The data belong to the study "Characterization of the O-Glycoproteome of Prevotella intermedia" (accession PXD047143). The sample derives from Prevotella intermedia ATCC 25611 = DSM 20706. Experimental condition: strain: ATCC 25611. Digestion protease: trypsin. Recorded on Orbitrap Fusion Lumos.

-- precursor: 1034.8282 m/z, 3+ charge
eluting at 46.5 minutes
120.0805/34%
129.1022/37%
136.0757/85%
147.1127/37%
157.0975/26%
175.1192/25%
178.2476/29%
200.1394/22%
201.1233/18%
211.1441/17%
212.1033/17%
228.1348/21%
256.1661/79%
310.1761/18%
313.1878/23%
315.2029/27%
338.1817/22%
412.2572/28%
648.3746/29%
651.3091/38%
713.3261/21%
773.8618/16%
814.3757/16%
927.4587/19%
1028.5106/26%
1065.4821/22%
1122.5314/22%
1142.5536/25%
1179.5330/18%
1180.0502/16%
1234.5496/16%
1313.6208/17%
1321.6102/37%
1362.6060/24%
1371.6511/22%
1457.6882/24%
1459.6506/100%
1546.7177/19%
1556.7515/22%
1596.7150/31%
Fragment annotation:
| m/z | ion |
|---|---|
| 147.1127 | y(1) |
| 310.1761 | y(2) |
| 713.3261 | y(7) |
| 814.3757 | y(8) |
| 927.4587 | y(9) |
| 1028.5106 | y(10) |
| 1546.7177 | y(15) |
| 773.8618 | y(15)++ |
| 1142.5536 | b(11) |
| 1457.6882 | b(14) |
| 1556.7515 | b(15) |
| 129.1022 | y(1)-H2O |
| 120.0805 | immonium F |
| 136.0757 | immonium Y |
Proposed sequence: GAITDTEGHFIISDVPNGSYTLTASGMGYK
Reliability: probable, 90%
PTMs: none | Chemical formula: C136H208N34O47S | Calculated mass: 3101.4652 Da | Mass error: -0.8 ppm | Matched intensity: 35% | Bond coverage: 9 of 29 | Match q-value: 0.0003 | Observed mass: 3101.463 Da